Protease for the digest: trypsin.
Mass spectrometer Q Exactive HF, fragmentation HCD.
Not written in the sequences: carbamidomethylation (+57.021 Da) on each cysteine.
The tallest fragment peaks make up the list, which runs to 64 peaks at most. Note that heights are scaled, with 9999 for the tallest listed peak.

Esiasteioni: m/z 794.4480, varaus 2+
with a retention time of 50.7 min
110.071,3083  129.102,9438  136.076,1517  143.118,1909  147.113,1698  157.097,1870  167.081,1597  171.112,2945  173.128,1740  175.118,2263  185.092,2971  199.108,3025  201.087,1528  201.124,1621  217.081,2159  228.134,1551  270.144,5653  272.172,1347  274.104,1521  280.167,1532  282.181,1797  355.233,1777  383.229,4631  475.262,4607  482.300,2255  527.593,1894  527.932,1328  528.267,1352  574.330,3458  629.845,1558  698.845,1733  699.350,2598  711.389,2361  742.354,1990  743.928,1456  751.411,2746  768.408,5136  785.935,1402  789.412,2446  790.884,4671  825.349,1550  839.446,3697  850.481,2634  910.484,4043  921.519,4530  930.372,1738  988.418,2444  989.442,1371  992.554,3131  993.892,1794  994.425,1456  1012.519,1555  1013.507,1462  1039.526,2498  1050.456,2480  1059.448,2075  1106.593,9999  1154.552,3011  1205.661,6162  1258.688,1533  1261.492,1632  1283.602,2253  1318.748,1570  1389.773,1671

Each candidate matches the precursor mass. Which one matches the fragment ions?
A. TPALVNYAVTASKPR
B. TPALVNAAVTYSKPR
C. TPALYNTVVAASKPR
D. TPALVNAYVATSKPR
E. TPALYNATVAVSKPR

Candidate B.

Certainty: 0.99
Labelled peaks:
- immonium Y, 136.076
- a2+, 171.112
- y1+, 175.118
- b2+, 199.108
- b3+, 270.144
- y2+, 272.172
- int PAL, 282.181
- a4+, 355.233
- b4+, 383.229
- b5+, 482.300
- y14++, 743.928
- y6+, 751.411
- parent-NH3++, 785.935
- y7+, 850.481
- y8+, 921.519
- y9+, 992.554
- y10+, 1106.593
- y11+, 1205.661
- y12+, 1318.748
- y13+, 1389.773